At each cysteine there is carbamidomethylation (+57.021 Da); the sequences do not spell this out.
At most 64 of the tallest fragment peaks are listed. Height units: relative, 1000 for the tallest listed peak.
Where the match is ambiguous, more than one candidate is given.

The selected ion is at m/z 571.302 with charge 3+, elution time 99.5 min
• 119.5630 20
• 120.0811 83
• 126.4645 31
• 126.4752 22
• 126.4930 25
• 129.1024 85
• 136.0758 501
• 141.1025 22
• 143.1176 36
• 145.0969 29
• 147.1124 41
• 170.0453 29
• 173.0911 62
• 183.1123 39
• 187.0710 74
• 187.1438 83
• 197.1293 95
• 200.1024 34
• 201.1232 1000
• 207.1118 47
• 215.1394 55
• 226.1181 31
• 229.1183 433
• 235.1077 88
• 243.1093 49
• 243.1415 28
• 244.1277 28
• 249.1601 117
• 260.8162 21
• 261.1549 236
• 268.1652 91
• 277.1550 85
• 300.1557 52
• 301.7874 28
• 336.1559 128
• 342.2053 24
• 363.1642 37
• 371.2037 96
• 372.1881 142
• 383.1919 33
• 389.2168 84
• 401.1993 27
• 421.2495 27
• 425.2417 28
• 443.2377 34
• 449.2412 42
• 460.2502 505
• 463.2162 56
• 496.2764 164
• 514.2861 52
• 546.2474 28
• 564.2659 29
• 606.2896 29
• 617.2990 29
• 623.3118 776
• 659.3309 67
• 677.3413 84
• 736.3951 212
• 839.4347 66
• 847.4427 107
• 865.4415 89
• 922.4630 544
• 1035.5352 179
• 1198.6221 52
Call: DLITAYLGEIYAQNK (prob. 0.99)
PTMs: none; Calculated monoisotopic mass: 1710.8829 Da; Bonds covered: 12 of 14; Protein match: Vacuolar protein sorting-associated protein (SMACR_09548, A0A8S8ZY54); Taxon: Sordaria macrospora; Precursor neutral mass: 1710.884 Da; Residues the ladder does not order: D1-L2, T4-A5
Peak identities:
m/z 147.1124: y1
m/z 261.1549: y2
m/z 389.2168: y3
m/z 460.2502: y4
m/z 623.3118: y5
m/z 736.3951: y6
m/z 865.4415: y7
m/z 922.4630: y8
m/z 1035.5352: y9
m/z 1198.6221: y10
m/z 229.1183: b2
m/z 342.2053: b3
m/z 514.2861: b5
m/z 677.3413: b6
m/z 847.4427: b8
m/z 129.1024: y1-H2O
m/z 244.1277: y2-NH3
m/z 371.2037: y3-H2O
m/z 372.1881: y3-NH3
m/z 606.2896: y5-NH3
m/z 425.2417: b4-H2O
m/z 496.2764: b5-H2O
m/z 659.3309: b6-H2O
m/z 201.1232: a2
m/z 145.0969: internal TA-CO
m/z 173.0911: internal TA
m/z 187.0710: internal GE
m/z 187.1438: internal IT-CO
m/z 197.1293: internal IT-H2O
m/z 200.1024: internal AQ
m/z 207.1118: internal AY-CO
m/z 215.1394: internal IT
m/z 235.1077: internal AY
m/z 243.1093: internal QN
m/z 249.1601: internal YL-CO
m/z 277.1550: internal YL
m/z 300.1557: internal LGE
m/z 336.1559: internal TAY
m/z 363.1642: internal YAQ
m/z 449.2412: internal ITAY
m/z 463.2162: internal YLGE
m/z 136.0758: Imm-Y

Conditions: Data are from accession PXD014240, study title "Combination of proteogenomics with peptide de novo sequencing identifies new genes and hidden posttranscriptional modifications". Taxonomy: Sordaria macrospora. The sample: strain: R19027 (wild type); genotype: wild type; genome: PRJNA391581; material: mycelium; time: 7 days; medium: BMM liquid medium; method: trypsin digestion, pH 8. Protease: trypsin.